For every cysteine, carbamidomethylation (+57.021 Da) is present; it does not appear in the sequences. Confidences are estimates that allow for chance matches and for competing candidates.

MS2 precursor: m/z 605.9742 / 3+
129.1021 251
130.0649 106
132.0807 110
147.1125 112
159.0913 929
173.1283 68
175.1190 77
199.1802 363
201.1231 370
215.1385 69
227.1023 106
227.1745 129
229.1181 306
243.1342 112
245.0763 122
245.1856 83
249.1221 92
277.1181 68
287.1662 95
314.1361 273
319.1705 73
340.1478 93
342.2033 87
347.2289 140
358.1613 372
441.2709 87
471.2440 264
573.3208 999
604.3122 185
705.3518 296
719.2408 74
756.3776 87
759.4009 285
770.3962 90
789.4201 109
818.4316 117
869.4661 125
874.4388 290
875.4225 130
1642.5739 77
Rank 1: FETVSFSSILTGIDSGR
Assignment confidence: very likely, 90%
Chemical formula: C80H126N20O28
Explained intensity: 13%
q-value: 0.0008
Organism: Streptococcus mutans
Measured neutral mass: 1814.901 Da
Order not fixed by the main ion series: F1-E2, T3-I9, G12-D14, S15-G16
Interpreted peaks:
y1 175.1190
a2 249.1221
b2 277.1181
y3 319.1705
y6 604.3122
y7 705.3518
y15++ 770.3962
y8 818.4316
Probable second peptide in the scan: LLEDLEDLDWPESIK, charge 3, m/z 605.64; its peaks: y1 147.1125, b2 227.1745, y3 347.2289, b4 471.2440, y5 573.3208, y6 759.4009

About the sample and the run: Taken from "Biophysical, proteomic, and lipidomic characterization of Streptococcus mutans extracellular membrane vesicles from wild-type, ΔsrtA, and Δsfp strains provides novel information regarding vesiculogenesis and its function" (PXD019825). The biological material was derived from Streptococcus mutans serotype C. Sample conditions: material: cytoplasmic membrane; medium: Terleckyj defined medium; genotype: sfp deletion. The proteins had been digested by trypsin. Source instrument: Q Exactive HF.